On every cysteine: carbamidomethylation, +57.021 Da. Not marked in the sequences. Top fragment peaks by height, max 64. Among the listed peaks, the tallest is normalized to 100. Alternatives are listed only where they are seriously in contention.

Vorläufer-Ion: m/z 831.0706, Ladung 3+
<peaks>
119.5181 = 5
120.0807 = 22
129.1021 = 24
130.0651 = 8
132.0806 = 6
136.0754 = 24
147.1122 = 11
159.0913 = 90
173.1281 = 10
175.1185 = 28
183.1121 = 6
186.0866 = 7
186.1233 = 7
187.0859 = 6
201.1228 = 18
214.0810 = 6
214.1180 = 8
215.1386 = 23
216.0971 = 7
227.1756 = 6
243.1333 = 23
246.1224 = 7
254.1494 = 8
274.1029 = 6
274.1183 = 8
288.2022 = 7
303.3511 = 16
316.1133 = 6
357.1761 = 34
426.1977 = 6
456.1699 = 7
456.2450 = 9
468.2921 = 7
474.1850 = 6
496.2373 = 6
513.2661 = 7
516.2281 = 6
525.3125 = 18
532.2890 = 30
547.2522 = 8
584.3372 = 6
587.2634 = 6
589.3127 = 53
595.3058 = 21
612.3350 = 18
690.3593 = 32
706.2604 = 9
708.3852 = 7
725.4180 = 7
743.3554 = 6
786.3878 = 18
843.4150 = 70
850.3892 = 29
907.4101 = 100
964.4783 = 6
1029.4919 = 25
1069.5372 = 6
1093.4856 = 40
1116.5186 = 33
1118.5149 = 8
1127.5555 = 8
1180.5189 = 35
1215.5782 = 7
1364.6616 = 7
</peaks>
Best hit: LENVGVLSAEDALSWGCTGPM[Oxidation]LR (prob. 0.99)
Modifications: oxidation on M21 | Calculated mass: 2490.1883 Da | Backbone bonds with an ion: 16 of 22 | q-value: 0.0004 | Order not fixed by the main ion series: L1-E2, S8-D11, A12-L13, P20-M21
Fragment annotation:
  159.0913 Imm-W
  173.1281 int. LS-CO
  175.1185 y1
  183.1121 int. LS-H2O
  186.1233 int. NV-CO
  201.1228 int. LS
  214.1180 int. NV
  215.1386 a2
  243.1333 b2
  246.1224 int. SW-CO
  274.1183 int. SW
  288.2022 y2
  316.1133 int. AED
  357.1761 b3
  456.2450 b4
  468.2921 y4-CH4SO
  496.2373 b5-NH3
  513.2661 b5
  525.3125 y5-CH4SO
  532.2890 y4
  547.2522 y9++
  584.3372 a6
  589.3127 y5
  595.3058 b6-NH3
  612.3350 b6
  690.3593 y6
  708.3852 b7-NH3
  725.4180 b7
  786.3878 y7-CH4SO
  843.4150 y8-CH4SO
  850.3892 y7
  907.4101 y8
  1029.4919 y9-CH4SO
  1093.4856 y9
  1116.5186 y21-NH3++
  1127.5555 b11
  1180.5189 y10

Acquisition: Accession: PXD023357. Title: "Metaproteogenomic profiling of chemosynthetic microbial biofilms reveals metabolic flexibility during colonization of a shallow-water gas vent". Experimental condition: organism: microbial mat metagenome (Epsilon- and Gammaproteobacteria); material: filamentous microbial biofilm; setting: shallow-water marine gas vent, about 3 m depth; extract: total protein, Laemmli buffer and urea, in-gel trypsin digest; method: label-free nanoLC-MS/MS, C18, Q Exactive HF, data-dependent acquisition. The peptides result from digestion with trypsin.